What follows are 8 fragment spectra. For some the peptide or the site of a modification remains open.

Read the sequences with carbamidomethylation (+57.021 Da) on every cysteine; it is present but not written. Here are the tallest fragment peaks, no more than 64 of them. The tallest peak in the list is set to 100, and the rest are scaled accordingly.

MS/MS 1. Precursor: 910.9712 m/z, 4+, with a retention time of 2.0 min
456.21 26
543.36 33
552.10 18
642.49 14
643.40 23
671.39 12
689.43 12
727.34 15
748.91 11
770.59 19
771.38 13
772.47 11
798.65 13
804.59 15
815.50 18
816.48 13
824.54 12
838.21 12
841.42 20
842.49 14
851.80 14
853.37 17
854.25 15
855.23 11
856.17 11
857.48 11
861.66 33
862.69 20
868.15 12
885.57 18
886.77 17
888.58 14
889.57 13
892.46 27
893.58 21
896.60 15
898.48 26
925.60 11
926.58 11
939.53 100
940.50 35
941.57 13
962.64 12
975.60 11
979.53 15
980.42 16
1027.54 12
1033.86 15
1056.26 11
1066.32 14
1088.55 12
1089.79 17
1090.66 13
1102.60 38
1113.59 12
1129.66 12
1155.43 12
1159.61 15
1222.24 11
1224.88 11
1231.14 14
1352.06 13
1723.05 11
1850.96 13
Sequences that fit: unidentified
Precursor neutral mass: 3639.856 Da

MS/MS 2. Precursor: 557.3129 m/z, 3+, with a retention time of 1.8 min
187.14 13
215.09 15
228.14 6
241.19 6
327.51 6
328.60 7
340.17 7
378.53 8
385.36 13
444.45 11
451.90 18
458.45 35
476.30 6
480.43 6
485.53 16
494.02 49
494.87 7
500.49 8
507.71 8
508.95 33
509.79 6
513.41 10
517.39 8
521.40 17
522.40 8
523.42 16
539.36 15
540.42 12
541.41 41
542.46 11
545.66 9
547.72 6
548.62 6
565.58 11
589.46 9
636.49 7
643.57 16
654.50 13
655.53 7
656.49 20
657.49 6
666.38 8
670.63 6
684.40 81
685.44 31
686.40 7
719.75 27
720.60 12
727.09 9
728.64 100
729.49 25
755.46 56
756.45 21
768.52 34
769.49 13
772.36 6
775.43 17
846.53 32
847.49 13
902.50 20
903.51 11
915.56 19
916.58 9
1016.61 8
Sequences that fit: {"TLGIGVINFAYW[Trp->Kynurenin]LAK": "85%"}
Monoisotopic mass: 1668.9239 Da; Precursor neutral mass: 1668.917 Da
Peak assignments:
187.14 13 a2
215.09 15 b2
228.14 6 none
241.19 6 none
327.51 6 none
328.60 7 none
340.17 7 none
378.53 8 none
385.36 13 b4
444.45 11 none
451.90 18 y7^2
458.45 35 b9^2
476.30 6 none
480.43 6 none
485.53 16 none
494.02 49 b10^2
494.87 7 none
500.49 8 none
507.71 8 none
508.95 33 y8^2
509.79 6 none
513.41 10 a6
517.39 8 none
521.40 17 y4
522.40 8 y4 13C
523.42 16 b6-H2O
539.36 15 none
540.42 12 none
541.41 41 b6
542.46 11 b6 13C
545.66 9 none
547.72 6 none
548.62 6 none
565.58 11 y9^2
589.46 9 none
636.49 7 b7-H2O
643.57 16 y11^2
654.50 13 b7
655.53 7 b7 13C
656.49 20 none
657.49 6 none
666.38 8 y5-H2O
670.63 6 b12^2
684.40 81 y5
685.44 31 y5 13C
686.40 7 none
719.75 27 none
720.60 12 none
727.09 9 b13^2
728.64 100 y13^2
729.49 25 none
755.46 56 y6
756.45 21 y6 13C
768.52 34 b8
769.49 13 b8 13C
772.36 6 none
775.43 17 none
846.53 32 none
847.49 13 none
902.50 20 y7
903.51 11 y7 13C
915.56 19 b9
916.58 9 b9 13C
1016.61 8 y8

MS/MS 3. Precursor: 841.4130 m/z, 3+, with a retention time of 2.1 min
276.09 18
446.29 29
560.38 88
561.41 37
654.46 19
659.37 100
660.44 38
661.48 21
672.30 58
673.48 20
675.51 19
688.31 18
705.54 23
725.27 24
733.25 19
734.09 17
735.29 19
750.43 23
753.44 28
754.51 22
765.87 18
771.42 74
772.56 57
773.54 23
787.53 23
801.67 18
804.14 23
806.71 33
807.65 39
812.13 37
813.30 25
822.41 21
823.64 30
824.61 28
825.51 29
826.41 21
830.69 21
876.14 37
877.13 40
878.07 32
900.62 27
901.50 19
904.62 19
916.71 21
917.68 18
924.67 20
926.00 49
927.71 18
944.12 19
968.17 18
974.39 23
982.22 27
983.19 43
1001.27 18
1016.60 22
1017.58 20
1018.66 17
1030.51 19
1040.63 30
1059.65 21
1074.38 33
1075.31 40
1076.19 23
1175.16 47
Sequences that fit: {"VDVGSTLVESAGETM[Oxidation]DE[Methyl]IVNAVTR": "40%", "VDVGSTLVESAGETM[Oxidation]D[Methyl]EIVNAVTR": "25%", "VDVGSTLVESAGE[Methyl]TM[Oxidation]DEIVNAVTR": "20%"}
These differ only in where the modification sits.
Precursor neutral mass: 2521.217 Da
Peak assignments, assuming the first:
276.09 18 y2
446.29 29 y4
560.38 88 y5
561.41 37 y5 13C
654.46 19 none
659.37 100 y6
660.44 38 y6 13C
661.48 21 none
672.30 58 b7
673.48 20 none
675.51 19 none
688.31 18 none
705.54 23 none
725.27 24 none
733.25 19 none
734.09 17 none
735.29 19 none
750.43 23 none
753.44 28 b8-H2O
754.51 22 none
765.87 18 none
771.42 74 b8
772.56 57 none
773.54 23 none
787.53 23 none
801.67 18 none
804.14 23 none
806.71 33 none
807.65 39 none
812.13 37 y15^2
813.30 25 none
822.41 21 none
823.64 30 none
824.61 28 none
825.51 29 none
826.41 21 none
830.69 21 none
876.14 37 b17^2
877.13 40 none
878.07 32 none
900.62 27 b9
901.50 19 b9 13C
904.62 19 none
916.71 21 none
917.68 18 none
924.67 20 none
926.00 49 y17^2
927.71 18 none
944.12 19 none
968.17 18 none
974.39 23 none
982.22 27 none
983.19 43 none
1001.27 18 none
1016.60 22 none
1017.58 20 none
1018.66 17 none
1030.51 19 y9 or a11
1040.63 30 b11-H2O
1059.65 21 none
1074.38 33 b21^2
1075.31 40 none
1076.19 23 none
1175.16 47 none

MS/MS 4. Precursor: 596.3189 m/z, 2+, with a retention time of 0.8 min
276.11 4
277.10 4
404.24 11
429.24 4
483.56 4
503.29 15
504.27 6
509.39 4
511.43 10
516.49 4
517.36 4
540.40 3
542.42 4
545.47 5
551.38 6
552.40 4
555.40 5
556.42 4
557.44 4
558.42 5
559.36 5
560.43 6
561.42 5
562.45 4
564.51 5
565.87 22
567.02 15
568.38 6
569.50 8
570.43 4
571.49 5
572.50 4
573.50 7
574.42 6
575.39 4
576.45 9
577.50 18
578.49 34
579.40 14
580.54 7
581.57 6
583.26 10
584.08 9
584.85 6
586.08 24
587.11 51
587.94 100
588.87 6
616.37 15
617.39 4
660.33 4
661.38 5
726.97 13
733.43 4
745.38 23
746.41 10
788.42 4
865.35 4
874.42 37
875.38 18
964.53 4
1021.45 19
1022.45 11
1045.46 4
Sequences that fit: {"[Acetyl]-KFEELVQTR": "90%"}
Monoisotopic mass: 1190.6295 Da; Precursor neutral mass: 1190.623 Da
Peak assignments:
276.11 4 y2
277.10 4 none
404.24 11 y3
429.24 4 b3-H2O
483.56 4 none
503.29 15 y4
504.27 6 y4 13C
509.39 4 none
511.43 10 y8^2
516.49 4 none
517.36 4 none
540.40 3 none
542.42 4 none
545.47 5 none
551.38 6 none
552.40 4 none
555.40 5 none
556.42 4 none
557.44 4 none
558.42 5 none
559.36 5 none
560.43 6 none
561.42 5 none
562.45 4 none
564.51 5 none
565.87 22 none
567.02 15 none
568.38 6 none
569.50 8 none
570.43 4 none
571.49 5 none
572.50 4 none
573.50 7 none
574.42 6 none
575.39 4 none
576.45 9 none
577.50 18 none
578.49 34 none
579.40 14 none
580.54 7 none
581.57 6 none
583.26 10 none
584.08 9 none
584.85 6 none
586.08 24 none
587.11 51 p-H2O^2
587.94 100 none
588.87 6 none
616.37 15 y5
617.39 4 y5 13C
660.33 4 none
661.38 5 a5
726.97 13 none
733.43 4 none
745.38 23 y6
746.41 10 y6 13C
788.42 4 b6
865.35 4 none
874.42 37 y7
875.38 18 y7 13C
964.53 4 none
1021.45 19 y8
1022.45 11 y8 13C
1045.46 4 none

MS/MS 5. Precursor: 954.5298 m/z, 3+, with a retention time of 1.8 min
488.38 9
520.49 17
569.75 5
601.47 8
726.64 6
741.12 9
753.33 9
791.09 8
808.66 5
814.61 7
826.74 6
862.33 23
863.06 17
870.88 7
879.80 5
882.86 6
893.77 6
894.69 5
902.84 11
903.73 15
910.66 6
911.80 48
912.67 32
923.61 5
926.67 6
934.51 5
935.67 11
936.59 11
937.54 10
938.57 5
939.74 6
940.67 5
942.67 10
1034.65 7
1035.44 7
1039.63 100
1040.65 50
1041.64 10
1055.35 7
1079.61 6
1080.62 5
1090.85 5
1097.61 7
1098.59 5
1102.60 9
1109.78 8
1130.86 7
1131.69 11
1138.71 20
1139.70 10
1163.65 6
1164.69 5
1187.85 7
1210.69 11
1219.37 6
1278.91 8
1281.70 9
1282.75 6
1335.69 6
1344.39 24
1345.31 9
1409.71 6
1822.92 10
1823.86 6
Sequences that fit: {"AQILQQAGTSVLAQANQ[Deamidated]VPQNVLSLLR": "50%", "AQILQQAGTSVLAQAN[Deamidated]QVPQNVLSLLR": "40%", "AQILQQAGTSVLAQ[Deamidated]ANQVPQNVLSLLR": "5%"}
These differ only in where the modification sits.
Precursor neutral mass: 2860.568 Da
Peak assignments, assuming the first:
488.38 9 y4
520.49 17 y9^2
569.75 5 none
601.47 8 y5
726.64 6 none
741.12 9 b15^2
753.33 9 b7
791.09 8 y14^2
808.66 5 none
814.61 7 y7
826.74 6 y15^2
862.33 23 b17^2
863.06 17 none
870.88 7 none
879.80 5 none
882.86 6 none
893.77 6 none
894.69 5 none
902.84 11 none
903.73 15 none
910.66 6 none
911.80 48 b18^2
912.67 32 none
923.61 5 y17-H2O^2
926.67 6 none
934.51 5 none
935.67 11 none
936.59 11 none
937.54 10 none
938.57 5 none
939.74 6 none
940.67 5 none
942.67 10 y8
1034.65 7 none
1035.44 7 none
1039.63 100 y9
1040.65 50 y9 13C
1041.64 10 none
1055.35 7 y20^2
1079.61 6 b11-H2O
1080.62 5 none
1090.85 5 y21^2
1097.61 7 b11
1098.59 5 b11 13C
1102.60 9 none
1109.78 8 none
1130.86 7 none
1131.69 11 none
1138.71 20 y10
1139.70 10 y10 13C
1163.65 6 none
1164.69 5 none
1187.85 7 b23^2
1210.69 11 b12
1219.37 6 none
1278.91 8 none
1281.70 9 b13
1282.75 6 b13 13C
1335.69 6 none
1344.39 24 b26^2
1345.31 9 none
1409.71 6 b14
1822.92 10 b18
1823.86 6 b18 13C

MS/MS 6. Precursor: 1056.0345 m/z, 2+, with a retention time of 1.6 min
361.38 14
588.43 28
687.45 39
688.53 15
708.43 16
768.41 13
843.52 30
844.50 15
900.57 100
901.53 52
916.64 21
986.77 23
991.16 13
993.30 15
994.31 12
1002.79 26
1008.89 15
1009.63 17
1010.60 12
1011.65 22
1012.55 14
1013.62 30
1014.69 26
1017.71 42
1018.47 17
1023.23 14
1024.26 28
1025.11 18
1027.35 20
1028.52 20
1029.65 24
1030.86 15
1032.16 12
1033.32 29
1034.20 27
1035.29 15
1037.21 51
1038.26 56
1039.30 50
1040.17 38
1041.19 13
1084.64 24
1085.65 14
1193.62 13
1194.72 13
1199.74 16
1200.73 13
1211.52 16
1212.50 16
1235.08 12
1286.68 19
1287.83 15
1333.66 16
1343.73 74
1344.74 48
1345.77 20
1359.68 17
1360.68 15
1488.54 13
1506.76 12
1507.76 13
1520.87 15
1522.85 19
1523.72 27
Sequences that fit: {"GP[Oxidation]M[Oxidation]SSLYGSDALGGVVNIITK": "65%"}
Precursor neutral mass: 2110.054 Da
Peak assignments:
361.38 14 y3
588.43 28 y5
687.45 39 y6
688.53 15 y6 13C
708.43 16 none
768.41 13 b7
843.52 30 y8
844.50 15 y8 13C
900.57 100 y9
901.53 52 y9 13C
916.64 21 none
986.77 23 none
991.16 13 none
993.30 15 none
994.31 12 none
1002.79 26 none
1008.89 15 none
1009.63 17 none
1010.60 12 none
1011.65 22 none
1012.55 14 none
1013.62 30 y10
1014.69 26 none
1017.71 42 none
1018.47 17 none
1023.23 14 none
1024.26 28 none
1025.11 18 none
1027.35 20 b10
1028.52 20 none
1029.65 24 none
1030.86 15 none
1032.16 12 none
1033.32 29 none
1034.20 27 none
1035.29 15 none
1037.21 51 none
1038.26 56 none
1039.30 50 none
1040.17 38 none
1041.19 13 none
1084.64 24 y11
1085.65 14 y11 13C
1193.62 13 none
1194.72 13 none
1199.74 16 y12
1200.73 13 y12 13C
1211.52 16 b12
1212.50 16 none
1235.08 12 none
1286.68 19 y13
1287.83 15 y13 13C
1333.66 16 none
1343.73 74 y14
1344.74 48 y14 13C
1345.77 20 none
1359.68 17 none
1360.68 15 none
1488.54 13 none
1506.76 12 y15
1507.76 13 y15 13C
1520.87 15 none
1522.85 19 none
1523.72 27 b16

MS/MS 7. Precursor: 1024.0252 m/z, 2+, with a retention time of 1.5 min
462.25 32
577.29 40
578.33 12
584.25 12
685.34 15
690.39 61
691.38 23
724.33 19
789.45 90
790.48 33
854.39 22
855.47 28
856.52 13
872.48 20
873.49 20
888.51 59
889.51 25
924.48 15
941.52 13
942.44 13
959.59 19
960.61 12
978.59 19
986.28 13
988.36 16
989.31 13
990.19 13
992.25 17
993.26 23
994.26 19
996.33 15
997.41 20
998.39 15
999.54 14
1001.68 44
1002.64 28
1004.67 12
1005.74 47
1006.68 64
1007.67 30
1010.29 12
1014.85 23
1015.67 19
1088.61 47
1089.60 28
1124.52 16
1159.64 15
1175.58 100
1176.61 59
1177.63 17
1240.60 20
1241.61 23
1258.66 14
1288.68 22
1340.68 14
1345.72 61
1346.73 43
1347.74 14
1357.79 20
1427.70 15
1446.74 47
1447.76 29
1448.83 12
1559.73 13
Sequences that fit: {"QTDE[Methyl]LTGLSSLVVLDSAER": "70%", "QTD[Methyl]ELTGLSSLVVLDSAER": "15%"}
These differ only in where the modification sits.
Precursor neutral mass: 2046.036 Da
Peak assignments, assuming the first:
462.25 32 y4
577.29 40 y5
578.33 12 y5 13C
584.25 12 b5-NH3
685.34 15 b6-NH3
690.39 61 y6
691.38 23 y6 13C
724.33 19 none
789.45 90 y7
790.48 33 y7 13C
854.39 22 b8-H2O
855.47 28 b8-NH3
856.52 13 b8-NH3 13C
872.48 20 b8
873.49 20 none
888.51 59 y8
889.51 25 y8 13C
924.48 15 none
941.52 13 b9-H2O
942.44 13 none
959.59 19 b9
960.61 12 b9 13C
978.59 19 none
986.28 13 none
988.36 16 none
989.31 13 none
990.19 13 none
992.25 17 none
993.26 23 none
994.26 19 none
996.33 15 none
997.41 20 none
998.39 15 none
999.54 14 none
1001.68 44 y9
1002.64 28 y9 13C
1004.67 12 none
1005.74 47 none
1006.68 64 none
1007.67 30 none
1010.29 12 none
1014.85 23 none
1015.67 19 none
1088.61 47 y10
1089.60 28 y10 13C
1124.52 16 none
1159.64 15 b11
1175.58 100 y11
1176.61 59 y11 13C
1177.63 17 none
1240.60 20 b12-H2O
1241.61 23 b12-NH3
1258.66 14 b12
1288.68 22 y12
1340.68 14 b13-NH3
1345.72 61 y13
1346.73 43 y13 13C
1347.74 14 none
1357.79 20 b13
1427.70 15 none
1446.74 47 y14
1447.76 29 y14 13C
1448.83 12 none
1559.73 13 none

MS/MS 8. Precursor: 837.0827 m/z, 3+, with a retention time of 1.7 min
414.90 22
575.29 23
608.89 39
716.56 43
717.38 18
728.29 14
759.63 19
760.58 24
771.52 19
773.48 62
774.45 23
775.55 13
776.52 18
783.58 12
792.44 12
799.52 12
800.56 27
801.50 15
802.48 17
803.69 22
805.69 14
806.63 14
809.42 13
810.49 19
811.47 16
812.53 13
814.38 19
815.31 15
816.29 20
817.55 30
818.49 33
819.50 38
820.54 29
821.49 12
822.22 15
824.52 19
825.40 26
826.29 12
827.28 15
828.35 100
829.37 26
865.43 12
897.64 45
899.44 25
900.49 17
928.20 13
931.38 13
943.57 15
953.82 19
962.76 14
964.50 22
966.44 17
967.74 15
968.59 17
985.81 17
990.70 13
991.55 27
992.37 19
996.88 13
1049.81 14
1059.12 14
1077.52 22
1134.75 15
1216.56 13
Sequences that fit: {"FNMPIITFIDTPGAYPGVGAE[Methyl]ER": "20%", "FNMPIITFIDTPGAYPGVGAEE[Methyl]R": "20%"}
These differ only in where the modification sits.
Precursor neutral mass: 2508.226 Da
Peak assignments, assuming the first:
414.90 22 y8^2
575.29 23 y5
608.89 39 y12^2
716.56 43 b6 or y14^2
717.38 18 none
728.29 14 none
759.63 19 none
760.58 24 none
771.52 19 none
773.48 62 y15^2
774.45 23 none
775.55 13 none
776.52 18 none
783.58 12 none
792.44 12 none
799.52 12 b7-H2O
800.56 27 none
801.50 15 none
802.48 17 none
803.69 22 none
805.69 14 none
806.63 14 none
809.42 13 none
810.49 19 none
811.47 16 none
812.53 13 none
814.38 19 none
815.31 15 none
816.29 20 none
817.55 30 b7
818.49 33 none
819.50 38 none
820.54 29 none
821.49 12 none
822.22 15 none
824.52 19 none
825.40 26 none
826.29 12 none
827.28 15 none
828.35 100 y8
829.37 26 y8 13C
865.43 12 none
897.64 45 y17^2
899.44 25 none
900.49 17 none
928.20 13 none
931.38 13 none
943.57 15 none
953.82 19 none
962.76 14 none
964.50 22 b8
966.44 17 none
967.74 15 none
968.59 17 none
985.81 17 none
990.70 13 none
991.55 27 y9
992.37 19 y9 13C
996.88 13 none
1049.81 14 none
1059.12 14 y20^2
1077.52 22 b9
1134.75 15 none
1216.56 13 y12

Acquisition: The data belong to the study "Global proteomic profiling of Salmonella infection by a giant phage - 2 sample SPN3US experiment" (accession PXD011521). Digestion enzyme: trypsin. The data come from LTQ Orbitrap Velos. Fragment masses are of low resolution, good to about 0.5 m/z.